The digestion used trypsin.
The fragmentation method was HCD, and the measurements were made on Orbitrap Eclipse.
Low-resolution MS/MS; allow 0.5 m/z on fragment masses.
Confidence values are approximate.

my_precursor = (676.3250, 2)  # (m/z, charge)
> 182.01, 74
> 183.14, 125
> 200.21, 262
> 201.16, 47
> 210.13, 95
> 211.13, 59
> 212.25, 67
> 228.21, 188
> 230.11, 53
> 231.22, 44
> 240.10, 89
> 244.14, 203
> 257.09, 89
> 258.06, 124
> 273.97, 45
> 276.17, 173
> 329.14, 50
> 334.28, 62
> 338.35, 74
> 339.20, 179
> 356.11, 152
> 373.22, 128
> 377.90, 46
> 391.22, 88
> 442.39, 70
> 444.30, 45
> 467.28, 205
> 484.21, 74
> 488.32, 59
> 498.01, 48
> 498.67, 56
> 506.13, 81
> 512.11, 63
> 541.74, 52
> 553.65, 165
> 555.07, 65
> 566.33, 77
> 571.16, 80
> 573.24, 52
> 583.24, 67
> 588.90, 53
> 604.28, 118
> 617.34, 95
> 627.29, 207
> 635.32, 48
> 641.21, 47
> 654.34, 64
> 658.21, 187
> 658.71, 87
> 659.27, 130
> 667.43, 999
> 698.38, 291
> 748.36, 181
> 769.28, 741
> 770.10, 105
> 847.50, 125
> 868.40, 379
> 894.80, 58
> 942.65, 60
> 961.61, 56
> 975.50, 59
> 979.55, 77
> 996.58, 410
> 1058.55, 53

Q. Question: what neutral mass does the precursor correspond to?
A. Neutral mass: 1350.635 Da; formula: (m/z − 1.00728) × 2.

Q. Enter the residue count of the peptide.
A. It has 11 residues.

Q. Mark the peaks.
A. 627.29 [y4]; 698.38 [y5 +A]; 769.28 [y6 +A]; 868.40 [y7 +V]; 996.58 [y8 +Q]; 228.21 [b2 +QV]; 356.11 [b3 +Q]; 484.21 [b4 +Q]; 583.24 [b5 +V]; 654.34 [b6 +A]; 979.55 [y8-NH3]; 210.13 [b2-H2O]; 338.35 [b3-H2O]; 339.20 [b3-NH3]; 467.28 [b4-NH3]; 566.33 [b5-NH3]; 200.21 [a2]; 667.43 [precursor-H2O 2+]; 770.10 [y6 isotope]

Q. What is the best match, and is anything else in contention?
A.
* QVQQVAAEYC[Carbamidomethyl]R [0.99]

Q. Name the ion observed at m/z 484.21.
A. m/z 484.21 = b4; the first 4 residues (QVQQ), charge 1+.